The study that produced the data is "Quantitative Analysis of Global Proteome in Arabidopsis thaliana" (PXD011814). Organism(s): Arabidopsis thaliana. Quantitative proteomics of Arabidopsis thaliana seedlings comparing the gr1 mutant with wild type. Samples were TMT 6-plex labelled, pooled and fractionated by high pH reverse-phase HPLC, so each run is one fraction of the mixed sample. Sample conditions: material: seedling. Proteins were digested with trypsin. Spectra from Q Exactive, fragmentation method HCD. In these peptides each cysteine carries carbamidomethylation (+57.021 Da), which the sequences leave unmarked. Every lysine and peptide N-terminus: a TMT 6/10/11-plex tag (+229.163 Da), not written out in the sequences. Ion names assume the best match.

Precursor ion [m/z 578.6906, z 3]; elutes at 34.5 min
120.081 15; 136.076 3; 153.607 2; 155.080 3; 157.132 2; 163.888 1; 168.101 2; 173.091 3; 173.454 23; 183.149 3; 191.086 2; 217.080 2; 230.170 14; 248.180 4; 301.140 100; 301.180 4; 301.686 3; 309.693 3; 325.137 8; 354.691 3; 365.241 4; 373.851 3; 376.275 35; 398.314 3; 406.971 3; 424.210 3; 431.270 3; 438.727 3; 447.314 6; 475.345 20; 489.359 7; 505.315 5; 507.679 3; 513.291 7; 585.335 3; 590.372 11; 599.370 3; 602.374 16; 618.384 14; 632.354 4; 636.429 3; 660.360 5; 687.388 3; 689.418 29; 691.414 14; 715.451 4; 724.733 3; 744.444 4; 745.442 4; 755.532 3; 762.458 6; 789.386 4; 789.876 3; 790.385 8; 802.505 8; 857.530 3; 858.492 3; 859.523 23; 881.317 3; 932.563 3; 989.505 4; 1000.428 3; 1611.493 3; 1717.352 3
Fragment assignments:
| m/z | ion |
|---|---|
| 376.275 | y1 +K |
| 475.345 | y2 +V |
| 590.372 | y3 +D |
| 691.414 | y4 +T |
| 762.458 | y5 +A |
| 932.563 | y7 +GL |
| 618.384 | b3 +FLQ |
| 689.418 | b4 +A |
| 802.505 | b5 +I |
| 859.523 | b6 +G |
| 744.444 | y5-H2O |
| 857.530 | y6-H2O |
| 120.081 | Imm-F |
| 230.170 | cleaved tag |
Call: FLQAIGLATDVK
Match probability: 99%
Mods: only the fixed ones | Theoretical neutral mass: 1733.0493 Da | Mass error: +0.4 ppm | Cleavages seen: 9 of 11 | Observed mass: 1733.050 Da | Order not shown by the fragments: F1-Q3